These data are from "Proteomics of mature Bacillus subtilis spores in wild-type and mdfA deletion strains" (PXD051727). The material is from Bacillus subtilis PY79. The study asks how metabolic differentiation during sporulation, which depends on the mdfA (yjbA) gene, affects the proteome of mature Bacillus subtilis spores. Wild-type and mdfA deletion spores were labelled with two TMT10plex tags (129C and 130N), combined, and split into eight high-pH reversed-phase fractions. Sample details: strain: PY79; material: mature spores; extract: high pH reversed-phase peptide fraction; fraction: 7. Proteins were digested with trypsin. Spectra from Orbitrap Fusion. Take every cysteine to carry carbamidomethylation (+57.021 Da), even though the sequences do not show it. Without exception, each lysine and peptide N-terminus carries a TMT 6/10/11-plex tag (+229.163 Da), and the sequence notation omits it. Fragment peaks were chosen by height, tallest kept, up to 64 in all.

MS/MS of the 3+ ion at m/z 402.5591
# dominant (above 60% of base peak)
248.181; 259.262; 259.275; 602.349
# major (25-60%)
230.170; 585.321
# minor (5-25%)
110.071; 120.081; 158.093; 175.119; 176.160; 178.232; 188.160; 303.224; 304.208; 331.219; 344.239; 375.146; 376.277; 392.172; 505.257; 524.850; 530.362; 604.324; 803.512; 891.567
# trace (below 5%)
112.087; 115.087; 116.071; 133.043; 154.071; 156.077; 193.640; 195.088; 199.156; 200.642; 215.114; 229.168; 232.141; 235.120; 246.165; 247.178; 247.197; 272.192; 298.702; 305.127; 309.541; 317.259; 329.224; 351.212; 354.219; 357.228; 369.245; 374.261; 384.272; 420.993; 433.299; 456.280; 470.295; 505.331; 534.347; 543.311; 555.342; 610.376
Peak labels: 602.349 [b3], 230.170 [cleaved tag], 585.321 [b3-17], 505.257 [y4], 175.119 [y1], 392.172 [y3], 158.093 [y1-17], 604.324 [y5], 375.146 [y3-17], 351.212 [b4^2], 193.640 [b1^2], 112.087 [imm. R-17], 232.141 [y2], 133.043 [imm. C(cam)], 470.295 [b2-17], 215.114 [y2-17]
Top candidate: RTDVLCGR
Match probability: 99%
PTMs: only the fixed ones | Chemical formula: C46[13C]4H89N16[15N]O15S | Monoisotopic mass: 1204.6549 Da | Precursor mass error: +0.4 ppm | Share of listed intensity explained: 31% | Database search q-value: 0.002 | Protein's organism: Bacillus subtilis | Precursor neutral mass: 1204.655 Da